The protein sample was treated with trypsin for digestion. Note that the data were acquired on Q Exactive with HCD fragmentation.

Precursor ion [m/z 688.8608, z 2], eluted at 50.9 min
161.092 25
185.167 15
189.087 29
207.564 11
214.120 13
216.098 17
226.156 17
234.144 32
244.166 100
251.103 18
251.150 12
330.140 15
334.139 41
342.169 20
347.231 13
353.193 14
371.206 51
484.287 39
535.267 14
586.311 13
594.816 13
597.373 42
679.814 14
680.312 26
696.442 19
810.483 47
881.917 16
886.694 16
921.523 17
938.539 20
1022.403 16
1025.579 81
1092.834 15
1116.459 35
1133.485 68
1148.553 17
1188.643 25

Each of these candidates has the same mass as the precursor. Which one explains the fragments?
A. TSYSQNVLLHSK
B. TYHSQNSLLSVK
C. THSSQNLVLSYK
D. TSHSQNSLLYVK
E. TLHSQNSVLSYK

The answer is A.

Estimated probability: 0.99
Matched peaks:
* 161.092 = a2
* 189.087 = b2
* 214.120 = int NV
* 216.098 = int SQ
* 234.144 = y2
* 251.103 = int SY
* 251.150 = int LH
* 330.140 = int SQN
* 334.139 = b3-H2O
* 353.193 = y3-H2O
* 371.206 = y3
* 484.287 = y4
* 586.311 = y10-NH3++
* 594.816 = y10++
* 597.373 = y5
* 696.442 = y6
* 810.483 = y7
* 921.523 = y8-NH3
* 938.539 = y8
* 1025.579 = y9
* 1188.643 = y10